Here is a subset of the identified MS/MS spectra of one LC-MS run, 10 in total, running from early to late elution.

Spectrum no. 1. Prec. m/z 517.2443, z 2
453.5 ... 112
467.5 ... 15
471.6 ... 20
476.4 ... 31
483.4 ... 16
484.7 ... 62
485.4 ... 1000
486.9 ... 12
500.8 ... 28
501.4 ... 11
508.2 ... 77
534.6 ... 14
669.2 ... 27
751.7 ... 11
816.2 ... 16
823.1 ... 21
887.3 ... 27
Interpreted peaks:
  669.2 b5
  816.2 b6
  887.3 b7
  508.2 p-H2O 2+
Putative peptide: M(+15.99)RTTYM(+15.99)AK, very likely
Bonds covered: 3 of 7
Taxon: Trichococcus patagoniensis
Residues the ladder does not order: M1-Y5

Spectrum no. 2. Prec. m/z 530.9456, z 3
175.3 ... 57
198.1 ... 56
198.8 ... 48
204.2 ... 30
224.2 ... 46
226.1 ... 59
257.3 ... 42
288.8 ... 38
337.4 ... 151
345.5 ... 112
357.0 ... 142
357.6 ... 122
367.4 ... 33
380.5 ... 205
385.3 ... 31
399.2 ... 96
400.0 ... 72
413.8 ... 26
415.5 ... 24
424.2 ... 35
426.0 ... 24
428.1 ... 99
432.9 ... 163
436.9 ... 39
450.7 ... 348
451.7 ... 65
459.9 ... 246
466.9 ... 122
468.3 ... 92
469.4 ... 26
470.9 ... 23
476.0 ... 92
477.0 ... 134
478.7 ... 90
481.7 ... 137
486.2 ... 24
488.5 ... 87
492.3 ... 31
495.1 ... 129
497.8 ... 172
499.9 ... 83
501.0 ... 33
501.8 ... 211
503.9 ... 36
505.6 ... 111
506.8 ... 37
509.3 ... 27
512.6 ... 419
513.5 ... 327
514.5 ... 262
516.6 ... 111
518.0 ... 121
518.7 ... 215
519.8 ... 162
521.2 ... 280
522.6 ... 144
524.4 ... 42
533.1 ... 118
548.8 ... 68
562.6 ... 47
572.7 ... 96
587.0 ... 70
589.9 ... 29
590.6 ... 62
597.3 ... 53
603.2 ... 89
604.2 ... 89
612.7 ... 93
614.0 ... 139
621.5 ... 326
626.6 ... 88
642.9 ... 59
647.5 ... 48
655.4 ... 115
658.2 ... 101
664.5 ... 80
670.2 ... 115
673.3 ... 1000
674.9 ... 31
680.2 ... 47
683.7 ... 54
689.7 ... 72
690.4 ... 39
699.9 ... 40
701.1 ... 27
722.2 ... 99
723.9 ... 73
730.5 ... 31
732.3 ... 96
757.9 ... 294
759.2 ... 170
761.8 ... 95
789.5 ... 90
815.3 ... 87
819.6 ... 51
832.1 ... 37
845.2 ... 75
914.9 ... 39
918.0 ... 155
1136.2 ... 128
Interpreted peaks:
  730.5 y15 2+
  428.1 b4
  380.5 b8 2+
  424.2 b9 2+
  450.7 b10-H2O 2+ or y9-H2O 2+
  459.9 y9 2+ or b10 2+
  673.3 y6 or b14 2+
Putative peptide: MAKPASSSSAPTQTVK, very likely
Bonds covered: 4 of 15
Taxon: Trichococcus patagoniensis
Residues the ladder does not order: A2-P4, A5-S8, A10-K16

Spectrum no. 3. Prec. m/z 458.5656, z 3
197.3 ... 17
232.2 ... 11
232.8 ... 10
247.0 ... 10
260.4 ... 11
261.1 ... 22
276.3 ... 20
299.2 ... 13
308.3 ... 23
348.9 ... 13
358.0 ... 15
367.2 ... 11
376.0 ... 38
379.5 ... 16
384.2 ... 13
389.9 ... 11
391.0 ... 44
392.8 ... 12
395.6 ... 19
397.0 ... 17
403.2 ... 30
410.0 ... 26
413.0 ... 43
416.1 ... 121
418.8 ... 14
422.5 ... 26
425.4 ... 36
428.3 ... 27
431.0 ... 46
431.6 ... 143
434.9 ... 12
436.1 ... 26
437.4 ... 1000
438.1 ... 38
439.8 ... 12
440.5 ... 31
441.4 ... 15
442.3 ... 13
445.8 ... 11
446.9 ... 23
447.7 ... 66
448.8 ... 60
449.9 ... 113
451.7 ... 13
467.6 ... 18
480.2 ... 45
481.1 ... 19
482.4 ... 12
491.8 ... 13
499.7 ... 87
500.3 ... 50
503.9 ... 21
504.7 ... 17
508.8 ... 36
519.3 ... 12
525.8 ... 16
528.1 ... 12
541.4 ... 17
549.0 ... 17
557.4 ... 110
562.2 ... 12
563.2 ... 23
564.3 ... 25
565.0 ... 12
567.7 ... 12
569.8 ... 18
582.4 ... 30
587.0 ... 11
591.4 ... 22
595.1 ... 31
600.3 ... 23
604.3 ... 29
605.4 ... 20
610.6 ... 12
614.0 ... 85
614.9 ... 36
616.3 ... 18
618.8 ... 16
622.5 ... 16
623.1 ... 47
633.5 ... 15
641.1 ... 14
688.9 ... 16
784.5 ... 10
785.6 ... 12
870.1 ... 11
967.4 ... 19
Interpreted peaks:
  480.2 y4
  595.1 y5
  499.7 y8 2+
  557.4 y9 2+
  614.0 y10 2+
  261.1 b2
  376.0 b3
  447.7 b7 2+
  481.1 y4 iso1
Putative peptide: M(+15.99)LDKM(+15.99)KDLGYK, near certain
Bonds covered: 5 of 10
Taxon: Trichococcus patagoniensis
Residues the ladder does not order: K4-K6, L8-K11

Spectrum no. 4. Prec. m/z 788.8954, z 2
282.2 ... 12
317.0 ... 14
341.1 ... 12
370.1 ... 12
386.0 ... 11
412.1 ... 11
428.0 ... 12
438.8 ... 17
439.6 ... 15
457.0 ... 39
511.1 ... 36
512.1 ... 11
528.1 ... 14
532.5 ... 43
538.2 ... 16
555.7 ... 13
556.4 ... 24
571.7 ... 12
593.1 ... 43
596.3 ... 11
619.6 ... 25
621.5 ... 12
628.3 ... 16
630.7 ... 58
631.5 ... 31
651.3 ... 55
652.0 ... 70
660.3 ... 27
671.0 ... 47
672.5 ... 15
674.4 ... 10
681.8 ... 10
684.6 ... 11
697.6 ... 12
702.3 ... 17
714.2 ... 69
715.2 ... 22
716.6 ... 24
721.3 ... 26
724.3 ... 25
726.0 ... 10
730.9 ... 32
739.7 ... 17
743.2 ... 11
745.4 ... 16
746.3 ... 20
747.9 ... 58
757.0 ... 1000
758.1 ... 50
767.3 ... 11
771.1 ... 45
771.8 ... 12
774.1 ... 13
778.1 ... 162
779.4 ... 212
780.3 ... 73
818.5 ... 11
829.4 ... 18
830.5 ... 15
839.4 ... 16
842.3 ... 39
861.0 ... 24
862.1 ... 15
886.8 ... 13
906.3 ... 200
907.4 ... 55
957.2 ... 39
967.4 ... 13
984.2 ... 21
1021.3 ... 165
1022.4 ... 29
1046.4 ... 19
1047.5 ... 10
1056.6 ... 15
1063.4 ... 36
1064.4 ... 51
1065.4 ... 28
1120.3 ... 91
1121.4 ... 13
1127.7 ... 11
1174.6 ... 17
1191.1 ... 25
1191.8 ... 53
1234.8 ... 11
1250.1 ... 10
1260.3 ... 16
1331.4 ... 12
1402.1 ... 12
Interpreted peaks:
  593.1 y5
  721.3 y6
  778.1 y7
  906.3 y8
  1021.3 y9
  511.1 y9 2+
  1120.3 y10
  660.3 y12 2+
  457.0 b5
  671.0 b7
  984.2 b10
  779.4 p-H2O 2+
  907.4 y8 iso1
  1022.4 y9 iso1
  1121.4 y10 iso1
Putative peptide: SGIQAVDKGQM(+15.99)EAAR, near certain
Bonds covered: 7 of 14
Taxon: Trichococcus patagoniensis
Residues the ladder does not order: S1-I3, Q4-A5, M11-R15

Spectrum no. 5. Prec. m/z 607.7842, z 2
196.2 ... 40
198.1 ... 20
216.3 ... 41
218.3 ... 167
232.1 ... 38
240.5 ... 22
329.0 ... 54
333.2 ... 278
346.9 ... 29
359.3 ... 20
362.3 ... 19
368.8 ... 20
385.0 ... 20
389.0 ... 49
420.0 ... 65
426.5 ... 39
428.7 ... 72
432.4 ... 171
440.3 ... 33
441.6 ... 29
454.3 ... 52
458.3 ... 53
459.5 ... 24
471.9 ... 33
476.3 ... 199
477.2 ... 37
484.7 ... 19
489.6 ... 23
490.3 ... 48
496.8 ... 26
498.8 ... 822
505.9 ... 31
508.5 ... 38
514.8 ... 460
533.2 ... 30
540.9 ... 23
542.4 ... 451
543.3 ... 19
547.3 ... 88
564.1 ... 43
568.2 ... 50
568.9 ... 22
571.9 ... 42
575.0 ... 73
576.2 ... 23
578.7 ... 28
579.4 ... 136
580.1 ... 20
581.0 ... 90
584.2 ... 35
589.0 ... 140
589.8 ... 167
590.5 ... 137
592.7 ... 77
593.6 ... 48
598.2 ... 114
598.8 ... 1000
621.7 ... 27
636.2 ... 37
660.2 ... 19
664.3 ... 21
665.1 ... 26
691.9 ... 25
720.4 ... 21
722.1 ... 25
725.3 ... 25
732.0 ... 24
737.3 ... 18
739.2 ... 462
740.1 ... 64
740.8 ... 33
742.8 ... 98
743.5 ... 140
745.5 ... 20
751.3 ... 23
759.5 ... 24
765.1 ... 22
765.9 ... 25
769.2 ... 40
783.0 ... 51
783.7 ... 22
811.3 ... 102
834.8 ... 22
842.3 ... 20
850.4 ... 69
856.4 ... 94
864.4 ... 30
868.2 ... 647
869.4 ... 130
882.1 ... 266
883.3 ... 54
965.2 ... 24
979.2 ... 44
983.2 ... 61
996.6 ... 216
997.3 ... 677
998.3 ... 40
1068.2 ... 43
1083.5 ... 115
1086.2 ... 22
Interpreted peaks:
  232.1 y2
  333.2 y3
  432.4 y4
  579.4 y5
  739.2 y6
  868.2 y7
  996.6 y8
  498.8 y8 2+
  1083.5 y9
  542.4 y9 2+
  476.3 b4
  636.2 b5
  850.4 y7-H2O
  458.3 b4-H2O
  864.4 b7-H2O
  598.8 p-H2O 2+
  477.2 b4 iso1
  740.1 y6 iso1
  869.4 y7 iso1
Putative peptide: MSKEC(+57.02)FVTGR, very likely
Bonds covered: 8 of 9
Taxon: Trichococcus patagoniensis
Residues the ladder does not order: G9-R10

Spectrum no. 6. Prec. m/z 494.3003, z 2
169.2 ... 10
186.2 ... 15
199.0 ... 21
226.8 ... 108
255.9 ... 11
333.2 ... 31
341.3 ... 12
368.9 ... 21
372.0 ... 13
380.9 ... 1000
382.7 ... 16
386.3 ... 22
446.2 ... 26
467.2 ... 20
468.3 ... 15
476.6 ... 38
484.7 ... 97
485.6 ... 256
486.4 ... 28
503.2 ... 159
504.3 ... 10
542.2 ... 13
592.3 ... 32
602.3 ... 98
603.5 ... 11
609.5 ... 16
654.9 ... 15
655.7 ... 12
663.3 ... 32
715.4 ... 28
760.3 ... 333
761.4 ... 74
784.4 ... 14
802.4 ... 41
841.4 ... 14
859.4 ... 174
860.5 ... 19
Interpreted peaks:
  333.2 y3
  446.2 y4
  503.2 y5
  602.3 y6
  715.4 y7
  802.4 y8
  859.4 y9
  386.3 b4
  467.2 b5-H2O
  485.6 p-H2O 2+
  504.3 y5 iso1
  860.5 y9 iso1
Putative peptide: KGSLVGITGR, near certain
Bonds covered: 7 of 9
Taxon: Trichococcus patagoniensis
Residues the ladder does not order: T8-R10

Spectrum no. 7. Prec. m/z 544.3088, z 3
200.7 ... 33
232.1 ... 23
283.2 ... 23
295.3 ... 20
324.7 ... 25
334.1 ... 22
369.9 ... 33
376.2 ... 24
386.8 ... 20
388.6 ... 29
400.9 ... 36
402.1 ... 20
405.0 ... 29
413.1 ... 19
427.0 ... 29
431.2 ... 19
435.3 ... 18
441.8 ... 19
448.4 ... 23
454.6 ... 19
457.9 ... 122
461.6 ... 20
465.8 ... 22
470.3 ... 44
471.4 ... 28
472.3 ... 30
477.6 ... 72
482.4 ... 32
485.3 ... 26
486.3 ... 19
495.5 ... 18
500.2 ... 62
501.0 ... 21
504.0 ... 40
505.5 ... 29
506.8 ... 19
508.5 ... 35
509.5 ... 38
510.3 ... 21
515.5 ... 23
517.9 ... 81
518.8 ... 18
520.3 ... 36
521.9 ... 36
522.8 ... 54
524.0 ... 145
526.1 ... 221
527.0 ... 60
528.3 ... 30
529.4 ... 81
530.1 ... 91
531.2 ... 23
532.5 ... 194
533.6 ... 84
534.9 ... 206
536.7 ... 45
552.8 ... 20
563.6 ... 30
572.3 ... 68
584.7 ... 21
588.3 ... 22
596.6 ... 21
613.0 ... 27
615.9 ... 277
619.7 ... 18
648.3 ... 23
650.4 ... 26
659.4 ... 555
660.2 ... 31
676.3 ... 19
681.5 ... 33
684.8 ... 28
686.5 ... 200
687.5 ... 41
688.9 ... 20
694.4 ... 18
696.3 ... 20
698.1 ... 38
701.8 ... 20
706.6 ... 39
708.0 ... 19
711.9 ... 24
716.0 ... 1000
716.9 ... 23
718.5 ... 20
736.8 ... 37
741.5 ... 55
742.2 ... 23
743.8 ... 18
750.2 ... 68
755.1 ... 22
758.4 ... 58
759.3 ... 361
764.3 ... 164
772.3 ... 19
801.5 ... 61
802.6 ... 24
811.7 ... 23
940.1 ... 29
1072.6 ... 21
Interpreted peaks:
  1072.6 y9
  615.9 y11 2+
  659.4 y12 2+
  716.0 y13 2+
  759.3 y14 2+
Putative peptide: LSLSSANADEVIKKR, near certain
Bonds covered: 5 of 14
Taxon: Trichococcus patagoniensis
Residues the ladder does not order: S5-A6, N7-R15

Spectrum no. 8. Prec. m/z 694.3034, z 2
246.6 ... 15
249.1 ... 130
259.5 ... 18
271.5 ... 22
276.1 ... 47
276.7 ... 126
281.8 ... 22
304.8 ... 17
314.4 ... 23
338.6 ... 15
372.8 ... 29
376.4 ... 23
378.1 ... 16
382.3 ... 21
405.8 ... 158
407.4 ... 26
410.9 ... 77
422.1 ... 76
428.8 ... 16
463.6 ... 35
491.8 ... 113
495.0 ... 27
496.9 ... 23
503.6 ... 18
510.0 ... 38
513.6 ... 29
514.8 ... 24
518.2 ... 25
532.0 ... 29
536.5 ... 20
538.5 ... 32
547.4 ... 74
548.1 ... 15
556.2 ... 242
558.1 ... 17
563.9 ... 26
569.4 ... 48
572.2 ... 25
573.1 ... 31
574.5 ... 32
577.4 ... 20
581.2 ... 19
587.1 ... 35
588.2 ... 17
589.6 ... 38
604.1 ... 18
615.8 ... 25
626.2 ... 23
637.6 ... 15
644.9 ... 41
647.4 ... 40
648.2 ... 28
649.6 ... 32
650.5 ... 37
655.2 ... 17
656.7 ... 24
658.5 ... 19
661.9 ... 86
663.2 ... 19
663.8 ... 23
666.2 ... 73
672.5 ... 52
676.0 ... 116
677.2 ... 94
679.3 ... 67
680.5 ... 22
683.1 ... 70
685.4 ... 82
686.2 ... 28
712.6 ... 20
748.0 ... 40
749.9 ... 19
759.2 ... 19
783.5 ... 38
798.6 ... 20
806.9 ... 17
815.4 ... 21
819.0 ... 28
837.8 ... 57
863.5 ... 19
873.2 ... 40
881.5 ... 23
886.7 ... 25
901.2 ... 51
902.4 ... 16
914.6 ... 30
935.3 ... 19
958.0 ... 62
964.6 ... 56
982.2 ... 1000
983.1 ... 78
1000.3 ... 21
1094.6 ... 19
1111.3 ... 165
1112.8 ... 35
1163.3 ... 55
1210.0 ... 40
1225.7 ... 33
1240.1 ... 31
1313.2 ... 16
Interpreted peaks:
  422.1 y3
  683.1 y5
  982.2 y8
  491.8 y8 2+
  1111.3 y9
  556.2 y9 2+
  276.7 b2
  405.8 b3
  666.2 y5-NH3
  572.2 b5-H2O
  249.1 a2
  685.4 p-H2O 2+
  983.1 y8 iso1
Putative peptide: YLEPSDNFSC(+57.02)R, near certain
Bonds covered: 4 of 10
Taxon: Trichococcus patagoniensis
Residues the ladder does not order: Y1-L2, P4-D6, N7-F8, S9-R11

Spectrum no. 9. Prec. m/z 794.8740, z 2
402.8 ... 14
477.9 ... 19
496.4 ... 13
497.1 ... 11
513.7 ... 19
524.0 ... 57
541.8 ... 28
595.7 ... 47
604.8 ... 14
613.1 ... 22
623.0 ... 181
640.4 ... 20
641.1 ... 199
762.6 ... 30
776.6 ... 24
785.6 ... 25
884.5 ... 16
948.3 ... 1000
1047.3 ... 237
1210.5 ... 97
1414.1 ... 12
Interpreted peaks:
  948.3 y8
  1047.3 y9
  1210.5 y10
  541.8 b5
  641.1 b6
  524.0 b5-H2O
  623.0 b6-H2O
  613.1 a6
  785.6 p-H2O 2+
Putative peptide: YGSAYVPM(+15.99)DETLAR, very likely
Bonds covered: 3 of 13
Taxon: Trichococcus patagoniensis
Residues the ladder does not order: Y1-A4, P7-R14

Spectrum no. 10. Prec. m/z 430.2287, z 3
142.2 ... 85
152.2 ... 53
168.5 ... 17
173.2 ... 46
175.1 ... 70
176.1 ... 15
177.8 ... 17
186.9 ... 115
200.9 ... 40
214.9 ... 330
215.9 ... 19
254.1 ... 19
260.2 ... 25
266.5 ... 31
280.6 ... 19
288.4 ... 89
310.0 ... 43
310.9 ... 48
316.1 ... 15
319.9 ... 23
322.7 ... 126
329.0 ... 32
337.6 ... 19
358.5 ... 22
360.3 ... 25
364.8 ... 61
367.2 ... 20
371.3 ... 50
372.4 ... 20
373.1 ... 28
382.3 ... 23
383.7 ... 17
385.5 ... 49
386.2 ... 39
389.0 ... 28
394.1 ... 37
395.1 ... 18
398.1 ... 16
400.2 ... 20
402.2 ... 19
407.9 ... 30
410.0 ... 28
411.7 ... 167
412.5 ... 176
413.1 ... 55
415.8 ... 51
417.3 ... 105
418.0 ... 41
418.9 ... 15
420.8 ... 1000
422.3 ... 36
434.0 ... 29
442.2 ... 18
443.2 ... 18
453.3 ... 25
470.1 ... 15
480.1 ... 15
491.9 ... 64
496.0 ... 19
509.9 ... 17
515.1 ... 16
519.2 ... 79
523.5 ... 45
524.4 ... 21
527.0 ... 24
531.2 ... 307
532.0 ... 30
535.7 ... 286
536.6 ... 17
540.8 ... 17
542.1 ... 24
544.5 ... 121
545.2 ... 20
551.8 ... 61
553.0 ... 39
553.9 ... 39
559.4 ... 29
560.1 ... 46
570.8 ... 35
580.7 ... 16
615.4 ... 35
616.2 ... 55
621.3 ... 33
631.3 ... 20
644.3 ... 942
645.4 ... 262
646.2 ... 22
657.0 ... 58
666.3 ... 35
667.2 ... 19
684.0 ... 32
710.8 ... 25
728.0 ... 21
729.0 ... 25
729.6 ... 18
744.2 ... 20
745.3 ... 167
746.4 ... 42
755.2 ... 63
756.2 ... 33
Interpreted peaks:
  175.1 y1
  519.2 y4
  544.5 y10 2+
  560.1 b6
  535.7 y10-H2O 2+
Putative peptide: SLGSNTPINMVR, very likely
Bonds covered: 4 of 11
Taxon: Trichococcus patagoniensis
Residues the ladder does not order: S1-L2, G3-T6, P7-I8, N9-V11

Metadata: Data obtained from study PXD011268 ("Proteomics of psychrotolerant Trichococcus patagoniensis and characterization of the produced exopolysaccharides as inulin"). Sampled organism(s): Trichococcus patagoniensis. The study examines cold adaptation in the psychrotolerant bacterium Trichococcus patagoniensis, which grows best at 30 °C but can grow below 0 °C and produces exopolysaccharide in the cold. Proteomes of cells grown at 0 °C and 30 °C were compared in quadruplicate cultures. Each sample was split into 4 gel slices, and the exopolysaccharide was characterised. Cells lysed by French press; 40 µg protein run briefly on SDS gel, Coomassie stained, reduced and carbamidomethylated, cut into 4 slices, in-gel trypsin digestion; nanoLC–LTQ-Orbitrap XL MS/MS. Sample conditions: strain: DSM 18806T; material: cells; treatment: growth at 30 °C; extract: French press lysate, in-gel tryptic digest; fraction: gel slice d. Digestion was done with trypsin. The fragmentation method was CID. Fragment tolerance: 0.5 m/z.